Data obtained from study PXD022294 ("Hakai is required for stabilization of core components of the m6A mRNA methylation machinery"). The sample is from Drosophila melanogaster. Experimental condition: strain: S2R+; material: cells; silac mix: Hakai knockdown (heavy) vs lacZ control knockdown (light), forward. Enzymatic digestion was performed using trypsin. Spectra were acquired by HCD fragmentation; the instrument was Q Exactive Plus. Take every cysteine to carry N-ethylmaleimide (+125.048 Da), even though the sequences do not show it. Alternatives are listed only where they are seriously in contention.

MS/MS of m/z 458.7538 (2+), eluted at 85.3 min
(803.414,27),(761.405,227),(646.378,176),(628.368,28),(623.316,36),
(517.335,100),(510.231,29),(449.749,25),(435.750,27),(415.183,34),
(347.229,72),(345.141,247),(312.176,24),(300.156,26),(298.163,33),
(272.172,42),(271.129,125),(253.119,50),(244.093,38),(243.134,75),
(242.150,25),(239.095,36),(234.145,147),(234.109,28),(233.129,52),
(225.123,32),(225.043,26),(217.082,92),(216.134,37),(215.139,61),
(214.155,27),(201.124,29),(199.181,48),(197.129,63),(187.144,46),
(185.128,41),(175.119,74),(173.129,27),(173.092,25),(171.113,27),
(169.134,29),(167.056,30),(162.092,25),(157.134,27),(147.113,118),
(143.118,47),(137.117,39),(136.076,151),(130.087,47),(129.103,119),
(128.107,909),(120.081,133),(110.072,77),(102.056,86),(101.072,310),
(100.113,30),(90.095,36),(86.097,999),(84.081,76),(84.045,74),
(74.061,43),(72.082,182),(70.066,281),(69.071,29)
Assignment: [Acetyl]-IDEGLLSK
Match confidence: probable, 85%
Also possible: none close
Modified residues: acetylation on the N-terminus; Molecular formula: C40H69N9O15; Monoisotopic mass: 915.4913 Da; Mass error: +1.9 ppm; Intensity explained: 59%; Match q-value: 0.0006; Protein's organism: Drosophila melanogaster; Stretches of unproven order: G4-L5
Assigned peaks: 84.05 is imm(E-18); 84.08 is imm(K-17); 86.10 is imm(L/I); 102.06 is imm(E); 128.11 is a1; 129.10 is y1-18; 130.09 is y1-17; 143.12 is GL-28 internal; 147.11 is y1; 171.11 is GL internal; 173.13 is LS-28 internal; 201.12 is LS internal; 216.13 is y2-18; 234.15 is y2; 243.13 is a2; 253.12 is b2-18; 271.13 is b2; 300.16 is EGL internal; 347.23 is y3; 415.18 is DEGL internal; 449.75 is precursor-18(2+); 517.34 is y5; 628.37 is y6-18; 646.38 is y6; 761.41 is y7